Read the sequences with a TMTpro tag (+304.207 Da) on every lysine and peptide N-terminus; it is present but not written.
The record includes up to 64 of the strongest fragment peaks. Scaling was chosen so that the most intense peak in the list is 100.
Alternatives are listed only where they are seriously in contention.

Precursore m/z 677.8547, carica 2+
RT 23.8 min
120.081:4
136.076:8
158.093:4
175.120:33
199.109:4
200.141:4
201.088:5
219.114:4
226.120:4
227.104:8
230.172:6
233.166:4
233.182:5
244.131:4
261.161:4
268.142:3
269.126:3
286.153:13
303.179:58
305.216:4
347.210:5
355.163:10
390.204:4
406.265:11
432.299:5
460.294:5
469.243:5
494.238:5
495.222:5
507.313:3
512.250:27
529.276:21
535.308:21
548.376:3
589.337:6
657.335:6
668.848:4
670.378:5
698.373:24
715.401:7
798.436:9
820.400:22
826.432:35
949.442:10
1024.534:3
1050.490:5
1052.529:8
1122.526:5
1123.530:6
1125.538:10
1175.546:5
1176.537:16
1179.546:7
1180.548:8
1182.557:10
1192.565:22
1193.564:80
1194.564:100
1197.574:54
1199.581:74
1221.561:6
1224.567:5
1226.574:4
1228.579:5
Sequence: TEYQPEQR (high)
Precursor mass error: +7.3 ppm
Matched intensity: 39%
Protein: Neuronal vesicle trafficking-associated protein 2 (Nsg2, P47759)
Residues: 50-57
Organism: Mus musculus
Residues whose order the peaks leave open: P5-E6
Fragment matches: y1 175.120 | y2 303.179 | y4 529.276 | y5 657.335 | y6 820.400 | y7 949.442 | b1 406.265 | b2 535.308 | b3 698.373 | b4 826.432 | b6 1052.529 | y1-NH3 158.093 | y2-NH3 286.153 | y4-NH3 512.250 | a2 507.313 | a3 670.378 | a4 798.436 | a6 1024.534 | precursor-H2O^2 668.848 | QPE internal 355.163 | immonium Y 136.076 | intact tag 305.216

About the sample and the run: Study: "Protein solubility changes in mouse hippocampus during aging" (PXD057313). organism=Mus musculus. Experimental condition: run type: fraction series; material: hippocampus; fraction: 20. Enzyme: trypsin. Note that the data were acquired on Orbitrap Exploris 480 with HCD fragmentation.